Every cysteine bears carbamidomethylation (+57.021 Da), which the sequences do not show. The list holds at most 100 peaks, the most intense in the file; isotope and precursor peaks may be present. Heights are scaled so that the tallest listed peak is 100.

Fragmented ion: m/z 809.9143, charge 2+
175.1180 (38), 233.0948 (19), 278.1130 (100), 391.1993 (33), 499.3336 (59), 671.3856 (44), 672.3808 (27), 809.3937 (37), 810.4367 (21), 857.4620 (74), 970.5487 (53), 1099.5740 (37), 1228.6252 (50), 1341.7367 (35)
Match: YNLEEIWGDKPVR
Confidence in the match: 99%
Formula: C74H111N19O22; Monoisotopic mass: 1617.8151 Da; Precursor mass error: -0.7 ppm; Explained intensity: 84%; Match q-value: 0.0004; Taxon: Cupriavidus metallidurans; Specificity: one end was not made by the enzyme; Residues whose order the peaks leave open: Y1-N2, G8-D9, K10-V12
Annotated peaks: 175.1180: y1, 278.1130: b2, 391.1993: b3, 499.3336: y4, 671.3856: y6, 857.4620: y7, 970.5487: y8, 1099.5740: y9, 1228.6252: y10, 1341.7367: y11

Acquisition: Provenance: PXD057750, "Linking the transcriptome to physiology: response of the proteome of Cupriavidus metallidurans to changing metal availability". Species: Cupriavidus metallidurans CH34. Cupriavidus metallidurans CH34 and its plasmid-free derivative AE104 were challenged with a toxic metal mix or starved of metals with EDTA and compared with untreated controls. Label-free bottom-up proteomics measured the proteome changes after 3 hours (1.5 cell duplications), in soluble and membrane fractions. Sample conditions: medium: Tris-buffered mineral salt medium with sodium gluconate. Cleaved with trypsin. The instrument was Orbitrap Exploris 480, and the fragmentation method was HCD.